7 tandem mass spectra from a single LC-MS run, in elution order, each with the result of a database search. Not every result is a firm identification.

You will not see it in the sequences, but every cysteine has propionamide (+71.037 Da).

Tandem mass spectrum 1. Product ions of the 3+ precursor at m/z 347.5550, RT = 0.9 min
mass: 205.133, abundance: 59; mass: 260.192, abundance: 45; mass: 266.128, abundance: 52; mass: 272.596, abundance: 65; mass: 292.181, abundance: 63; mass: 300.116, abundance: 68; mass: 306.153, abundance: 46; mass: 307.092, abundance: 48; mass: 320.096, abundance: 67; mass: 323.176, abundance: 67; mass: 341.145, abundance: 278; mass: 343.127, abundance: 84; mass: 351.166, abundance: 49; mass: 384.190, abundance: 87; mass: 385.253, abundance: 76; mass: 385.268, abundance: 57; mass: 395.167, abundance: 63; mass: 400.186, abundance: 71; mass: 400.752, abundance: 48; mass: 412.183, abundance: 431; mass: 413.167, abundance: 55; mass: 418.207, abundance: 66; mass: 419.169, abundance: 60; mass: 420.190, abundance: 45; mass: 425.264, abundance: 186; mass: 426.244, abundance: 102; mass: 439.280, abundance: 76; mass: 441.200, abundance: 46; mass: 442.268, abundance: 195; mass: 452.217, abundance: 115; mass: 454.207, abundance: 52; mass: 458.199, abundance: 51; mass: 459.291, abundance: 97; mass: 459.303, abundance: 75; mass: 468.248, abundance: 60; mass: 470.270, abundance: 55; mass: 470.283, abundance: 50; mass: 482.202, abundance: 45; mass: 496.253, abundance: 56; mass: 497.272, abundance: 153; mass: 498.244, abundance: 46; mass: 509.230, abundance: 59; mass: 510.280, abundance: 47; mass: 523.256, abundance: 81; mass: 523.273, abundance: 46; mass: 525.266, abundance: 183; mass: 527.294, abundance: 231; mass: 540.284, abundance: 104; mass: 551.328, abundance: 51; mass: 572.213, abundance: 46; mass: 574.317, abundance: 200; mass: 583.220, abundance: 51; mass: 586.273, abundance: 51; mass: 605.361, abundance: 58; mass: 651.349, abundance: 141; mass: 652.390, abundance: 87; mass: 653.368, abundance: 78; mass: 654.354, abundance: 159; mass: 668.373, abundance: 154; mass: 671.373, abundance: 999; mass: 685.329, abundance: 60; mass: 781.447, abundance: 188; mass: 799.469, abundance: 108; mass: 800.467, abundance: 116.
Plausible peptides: {"LKKPDQAIK": "firm, 99%"}
Taxon: Homo sapiens
Peak labels:
- 671.373: y6
- 412.183: int PDQA
- 341.145: int PDQ
- 574.317: y5
- 442.268: y4-NH3
- 781.447: b7
- 525.266: int PDQAI
- 654.354: y6-NH3
- 799.469: y7
- 459.291: y4
- 653.368: y6-H2O
- 260.192: y2

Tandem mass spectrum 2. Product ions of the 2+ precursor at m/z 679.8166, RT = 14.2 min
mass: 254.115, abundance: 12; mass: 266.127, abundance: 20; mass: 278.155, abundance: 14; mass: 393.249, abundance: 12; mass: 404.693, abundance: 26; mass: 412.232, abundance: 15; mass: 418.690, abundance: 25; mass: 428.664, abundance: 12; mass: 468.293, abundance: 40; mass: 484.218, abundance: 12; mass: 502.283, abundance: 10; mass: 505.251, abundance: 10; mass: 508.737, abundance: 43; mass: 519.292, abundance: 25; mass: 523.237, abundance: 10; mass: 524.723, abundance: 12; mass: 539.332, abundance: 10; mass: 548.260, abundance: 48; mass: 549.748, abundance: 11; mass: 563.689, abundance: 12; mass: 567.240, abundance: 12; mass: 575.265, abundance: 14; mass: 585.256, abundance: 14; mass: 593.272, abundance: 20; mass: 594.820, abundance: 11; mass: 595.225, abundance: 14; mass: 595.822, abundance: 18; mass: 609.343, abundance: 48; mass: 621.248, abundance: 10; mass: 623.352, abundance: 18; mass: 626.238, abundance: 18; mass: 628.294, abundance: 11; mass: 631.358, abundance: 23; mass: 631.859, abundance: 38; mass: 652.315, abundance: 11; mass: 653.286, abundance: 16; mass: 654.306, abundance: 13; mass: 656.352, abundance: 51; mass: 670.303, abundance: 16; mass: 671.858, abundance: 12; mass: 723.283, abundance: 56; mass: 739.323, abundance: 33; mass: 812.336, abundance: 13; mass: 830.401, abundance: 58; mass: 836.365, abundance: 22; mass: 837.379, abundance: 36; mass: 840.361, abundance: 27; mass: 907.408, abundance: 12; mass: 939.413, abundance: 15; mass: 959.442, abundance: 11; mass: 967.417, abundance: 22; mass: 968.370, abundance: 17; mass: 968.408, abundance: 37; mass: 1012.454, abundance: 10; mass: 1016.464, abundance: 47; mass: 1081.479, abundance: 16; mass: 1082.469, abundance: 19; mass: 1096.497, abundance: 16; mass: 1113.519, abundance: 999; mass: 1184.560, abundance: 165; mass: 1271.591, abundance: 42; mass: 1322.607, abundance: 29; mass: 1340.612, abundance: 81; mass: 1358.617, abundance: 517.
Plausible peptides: {"SSAPGECHQIMK": "firm, 99%"}
Taxon: Homo sapiens
Peak labels:
- 1113.519: y9
- 1358.617: p
- 1184.560: y10
- 830.401: y6
- 656.352: y5
- 548.260: y9-H2O^2
- 1016.464: y8
- 508.737: y8^2
- 1271.591: y11
- 519.292: y4
- 266.127: int HQ
- 1096.497: y9-NH3
- 1081.479: b10
- 278.155: y2
- 959.442: y7

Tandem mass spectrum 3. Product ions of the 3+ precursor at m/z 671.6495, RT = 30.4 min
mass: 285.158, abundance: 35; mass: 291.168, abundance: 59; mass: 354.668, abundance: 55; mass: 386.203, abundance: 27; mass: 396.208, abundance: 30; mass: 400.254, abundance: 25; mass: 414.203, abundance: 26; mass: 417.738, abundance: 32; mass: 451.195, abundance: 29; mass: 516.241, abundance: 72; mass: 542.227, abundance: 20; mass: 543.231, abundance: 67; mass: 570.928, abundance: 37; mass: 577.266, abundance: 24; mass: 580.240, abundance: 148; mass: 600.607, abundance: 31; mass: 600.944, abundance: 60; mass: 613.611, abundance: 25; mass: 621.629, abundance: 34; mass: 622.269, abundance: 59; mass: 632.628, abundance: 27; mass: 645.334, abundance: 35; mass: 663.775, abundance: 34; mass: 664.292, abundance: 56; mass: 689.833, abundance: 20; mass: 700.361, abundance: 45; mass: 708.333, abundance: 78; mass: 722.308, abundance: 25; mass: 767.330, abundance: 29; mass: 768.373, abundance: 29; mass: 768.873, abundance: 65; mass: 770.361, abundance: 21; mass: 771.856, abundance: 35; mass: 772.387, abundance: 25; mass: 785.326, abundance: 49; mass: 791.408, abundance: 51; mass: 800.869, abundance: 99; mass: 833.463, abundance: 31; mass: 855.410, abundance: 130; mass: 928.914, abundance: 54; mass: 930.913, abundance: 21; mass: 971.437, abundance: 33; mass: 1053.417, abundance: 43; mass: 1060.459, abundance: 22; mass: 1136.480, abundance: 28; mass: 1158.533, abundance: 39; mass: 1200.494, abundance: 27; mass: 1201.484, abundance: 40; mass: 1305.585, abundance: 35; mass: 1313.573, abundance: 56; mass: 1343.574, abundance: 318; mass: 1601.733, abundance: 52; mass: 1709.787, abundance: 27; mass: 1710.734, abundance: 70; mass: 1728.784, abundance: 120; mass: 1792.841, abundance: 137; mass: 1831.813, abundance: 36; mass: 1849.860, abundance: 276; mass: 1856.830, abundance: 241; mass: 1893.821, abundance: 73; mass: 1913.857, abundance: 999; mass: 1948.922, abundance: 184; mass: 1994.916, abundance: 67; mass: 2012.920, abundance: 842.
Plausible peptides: {"VGGAEGTKLDDDFKEM(ox)ER": "firm, 99%"}
Taxon: Homo sapiens
Peak labels:
- 1913.857: y17
- 2012.920: p
- 1849.860: y17-CH4SO
- 1856.830: y16
- 580.240: y4
- 1792.841: y16-CH4SO
- 855.410: y6
- 1728.784: y14
- 708.333: y5
- 516.241: y4-CH4SO
- 1710.734: y14-H2O
- 543.231: y8^2
- 600.944: y15^3 iso1
- 1313.573: y10
- 354.668: y5^2
- 928.914: y16^2
- 791.408: y6-CH4SO
- 700.361: b8
- 1158.533: b12
- 1305.585: b13
- 285.158: b4
- 771.856: y12^2
- 600.607: y15^3
- 451.195: y3
- 1136.480: y9-CH4SO
- 386.203: a5
- 1200.494: y9
- 1709.787: b16
- 414.203: b5
- 400.254: int GTKL

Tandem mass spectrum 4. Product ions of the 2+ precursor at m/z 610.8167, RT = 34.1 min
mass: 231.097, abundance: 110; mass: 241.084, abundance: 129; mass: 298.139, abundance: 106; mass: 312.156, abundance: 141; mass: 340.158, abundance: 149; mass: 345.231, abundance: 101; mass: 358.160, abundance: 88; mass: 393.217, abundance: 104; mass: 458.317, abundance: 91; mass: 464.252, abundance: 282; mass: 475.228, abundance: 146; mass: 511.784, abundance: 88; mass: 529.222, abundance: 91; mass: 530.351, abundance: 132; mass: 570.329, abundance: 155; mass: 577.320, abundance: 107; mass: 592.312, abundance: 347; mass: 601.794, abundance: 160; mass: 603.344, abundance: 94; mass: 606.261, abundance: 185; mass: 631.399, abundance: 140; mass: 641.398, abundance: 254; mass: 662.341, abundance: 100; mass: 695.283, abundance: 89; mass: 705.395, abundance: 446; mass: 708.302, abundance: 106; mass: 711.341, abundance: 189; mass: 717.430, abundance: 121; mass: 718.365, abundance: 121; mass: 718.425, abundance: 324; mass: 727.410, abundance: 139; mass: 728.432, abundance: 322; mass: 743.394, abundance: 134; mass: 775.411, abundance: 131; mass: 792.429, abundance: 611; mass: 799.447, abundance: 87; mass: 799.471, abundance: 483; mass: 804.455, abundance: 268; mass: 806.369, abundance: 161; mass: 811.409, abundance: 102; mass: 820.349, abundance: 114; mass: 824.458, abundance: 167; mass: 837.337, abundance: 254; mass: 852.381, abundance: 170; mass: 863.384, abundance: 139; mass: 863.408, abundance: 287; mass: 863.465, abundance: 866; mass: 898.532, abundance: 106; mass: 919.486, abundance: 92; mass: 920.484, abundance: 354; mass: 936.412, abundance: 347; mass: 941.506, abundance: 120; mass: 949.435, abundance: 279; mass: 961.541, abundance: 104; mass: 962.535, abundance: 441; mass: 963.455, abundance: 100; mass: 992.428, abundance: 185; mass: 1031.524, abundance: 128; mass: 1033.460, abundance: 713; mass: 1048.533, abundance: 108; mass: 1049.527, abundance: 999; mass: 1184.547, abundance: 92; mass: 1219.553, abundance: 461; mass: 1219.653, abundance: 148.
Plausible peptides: {"EEVASLQAVM(ox)K": "firm, 99%"}
Taxon: Homo sapiens
Peak labels:
- 863.465: y8
- 792.429: y7
- 799.471: y8-CH4SO
- 705.395: y6
- 962.535: y9
- 592.312: y5
- 728.432: y7-CH4SO
- 464.252: y4
- 641.398: y6-CH4SO
- 241.084: b2-H2O
- 231.097: a2
- 898.532: y9-CH4SO
- 393.217: y3
- 358.160: b3

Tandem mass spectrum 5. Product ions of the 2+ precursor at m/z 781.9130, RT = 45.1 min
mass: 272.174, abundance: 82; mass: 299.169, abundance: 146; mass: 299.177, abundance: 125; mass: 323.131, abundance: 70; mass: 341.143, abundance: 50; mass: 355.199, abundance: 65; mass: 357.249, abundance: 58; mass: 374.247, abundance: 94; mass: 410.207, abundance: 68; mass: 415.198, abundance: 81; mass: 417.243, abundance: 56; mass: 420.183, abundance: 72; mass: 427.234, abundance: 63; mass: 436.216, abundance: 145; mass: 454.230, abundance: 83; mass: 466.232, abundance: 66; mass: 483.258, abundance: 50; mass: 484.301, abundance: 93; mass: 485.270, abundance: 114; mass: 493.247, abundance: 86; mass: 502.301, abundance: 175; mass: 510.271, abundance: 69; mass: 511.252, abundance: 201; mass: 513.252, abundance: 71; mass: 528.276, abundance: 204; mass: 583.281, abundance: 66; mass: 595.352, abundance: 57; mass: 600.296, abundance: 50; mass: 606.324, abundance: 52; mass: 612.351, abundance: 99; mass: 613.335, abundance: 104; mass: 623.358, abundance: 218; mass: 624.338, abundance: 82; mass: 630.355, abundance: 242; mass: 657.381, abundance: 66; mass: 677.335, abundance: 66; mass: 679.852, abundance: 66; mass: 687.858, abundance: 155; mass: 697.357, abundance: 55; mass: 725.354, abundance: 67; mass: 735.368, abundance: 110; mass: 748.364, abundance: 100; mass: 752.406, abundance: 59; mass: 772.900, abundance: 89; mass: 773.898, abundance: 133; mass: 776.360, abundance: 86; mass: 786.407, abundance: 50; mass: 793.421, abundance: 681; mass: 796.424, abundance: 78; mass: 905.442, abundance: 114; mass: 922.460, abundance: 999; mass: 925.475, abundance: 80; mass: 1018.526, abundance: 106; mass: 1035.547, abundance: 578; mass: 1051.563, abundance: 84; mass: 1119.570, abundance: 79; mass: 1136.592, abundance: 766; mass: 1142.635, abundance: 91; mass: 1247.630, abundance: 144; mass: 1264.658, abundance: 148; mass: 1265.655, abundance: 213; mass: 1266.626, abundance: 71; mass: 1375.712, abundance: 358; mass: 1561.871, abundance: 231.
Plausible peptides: {"GLQQTIEYQQNLK": "firm, 99%"}
Taxon: Homo sapiens
Peak labels:
- 922.460: y7
- 1136.592: y9
- 793.421: y6
- 1035.547: y8
- 1375.712: y11-NH3
- 630.355: y5
- 623.358: b6-H2O
- 1265.655: y10 iso1
- 528.276: b5
- 511.252: b5-NH3
- 502.301: y4
- 687.858: y11-H2O^2
- 1264.658: y10
- 299.169: b3
- 1247.630: y10-NH3
- 905.442: y7-NH3
- 485.270: y4-NH3
- 1018.526: y8-NH3
- 613.335: y5-NH3
- 374.247: y3
- 772.900: p-H2O^2
- 624.338: b6-NH3
- 1119.570: y9-NH3
- 510.271: b5-H2O
- 410.207: b4-NH3
- 427.234: b4
- 752.406: b7-H2O

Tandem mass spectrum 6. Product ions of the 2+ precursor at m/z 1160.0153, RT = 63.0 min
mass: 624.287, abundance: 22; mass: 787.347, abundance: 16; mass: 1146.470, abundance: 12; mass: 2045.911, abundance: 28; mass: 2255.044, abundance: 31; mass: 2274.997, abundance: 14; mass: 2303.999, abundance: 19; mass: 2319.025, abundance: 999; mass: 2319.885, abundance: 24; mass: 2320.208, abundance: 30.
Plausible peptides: {"SWHNVYCVINNQEM(ox)GFYK": "tentative, 60%"}
Peak labels:
- 2319.025: p
- 2045.911: y16
- 624.287: b5
- 787.347: b6
- 1146.470: y9

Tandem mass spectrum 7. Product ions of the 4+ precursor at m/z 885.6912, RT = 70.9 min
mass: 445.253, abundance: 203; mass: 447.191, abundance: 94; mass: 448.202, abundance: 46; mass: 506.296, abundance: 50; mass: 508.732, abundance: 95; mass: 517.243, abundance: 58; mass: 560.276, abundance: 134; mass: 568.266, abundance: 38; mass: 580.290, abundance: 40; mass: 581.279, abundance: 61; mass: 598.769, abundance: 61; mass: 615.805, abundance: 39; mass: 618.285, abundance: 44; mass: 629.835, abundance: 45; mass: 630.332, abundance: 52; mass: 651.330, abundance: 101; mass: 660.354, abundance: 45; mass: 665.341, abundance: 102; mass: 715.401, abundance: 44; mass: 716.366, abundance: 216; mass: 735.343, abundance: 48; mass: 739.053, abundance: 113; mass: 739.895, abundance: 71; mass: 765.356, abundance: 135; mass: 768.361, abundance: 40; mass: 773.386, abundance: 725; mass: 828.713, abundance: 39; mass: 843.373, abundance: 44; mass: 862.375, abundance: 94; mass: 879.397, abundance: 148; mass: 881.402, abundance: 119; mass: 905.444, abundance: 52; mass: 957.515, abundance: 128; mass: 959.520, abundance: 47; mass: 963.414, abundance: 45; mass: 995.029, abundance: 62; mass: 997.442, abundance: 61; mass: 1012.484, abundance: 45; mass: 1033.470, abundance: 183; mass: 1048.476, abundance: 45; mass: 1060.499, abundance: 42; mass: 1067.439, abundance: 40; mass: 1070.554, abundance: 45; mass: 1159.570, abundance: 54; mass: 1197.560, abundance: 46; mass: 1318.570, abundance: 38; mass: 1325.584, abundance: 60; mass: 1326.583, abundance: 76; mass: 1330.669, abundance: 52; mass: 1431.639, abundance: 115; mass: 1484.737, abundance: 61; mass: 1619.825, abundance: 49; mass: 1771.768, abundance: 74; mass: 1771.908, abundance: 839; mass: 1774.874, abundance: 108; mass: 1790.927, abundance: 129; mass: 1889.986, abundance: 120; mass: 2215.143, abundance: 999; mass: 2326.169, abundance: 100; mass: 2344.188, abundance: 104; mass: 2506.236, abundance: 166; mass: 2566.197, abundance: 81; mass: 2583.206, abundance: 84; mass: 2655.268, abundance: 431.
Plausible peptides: {"KCFSIDNPGYEPEVVAVHPGGDTVAIGGVDGNVR": "good, 90%"}
Taxon: Homo sapiens
Peak labels:
- 2215.143: y23
- 773.386: y8
- 716.366: y7
- 445.253: y4
- 1033.470: b9
- 879.397: b7
- 765.356: b6
- 560.276: y5
- 1790.927: y19
- 957.515: y10
- 1889.986: y20
- 739.053: y23^3
- 2344.188: y24
- 665.341: y14^2
- 2326.169: y24-H2O
- 508.732: b9-NH3^2
- 862.375: b7-NH3
- 2583.206: b24
- 2566.197: b24-NH3
- 1326.583: b11 iso1
- 995.029: y21^2
- 598.769: b10^2
- 1325.584: b11
- 517.243: b9^2
- 828.713: b23^3

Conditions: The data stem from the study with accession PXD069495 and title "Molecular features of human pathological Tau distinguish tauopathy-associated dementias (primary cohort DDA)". The specimen is from Homo sapiens. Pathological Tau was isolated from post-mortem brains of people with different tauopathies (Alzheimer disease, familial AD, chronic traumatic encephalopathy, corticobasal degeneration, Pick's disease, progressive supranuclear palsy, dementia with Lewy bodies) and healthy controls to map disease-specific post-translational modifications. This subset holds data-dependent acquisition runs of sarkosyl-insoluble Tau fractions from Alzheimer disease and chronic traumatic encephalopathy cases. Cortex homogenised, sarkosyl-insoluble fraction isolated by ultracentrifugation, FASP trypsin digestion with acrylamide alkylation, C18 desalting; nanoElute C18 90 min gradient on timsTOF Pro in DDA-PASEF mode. Conditions of this sample: material: cerebral cortex; clinical group: chronic traumatic encephalopathy; extract: sarkosyl-insoluble fraction. The enzyme used for digestion was trypsin. The spectra were recorded on timsTOF Pro.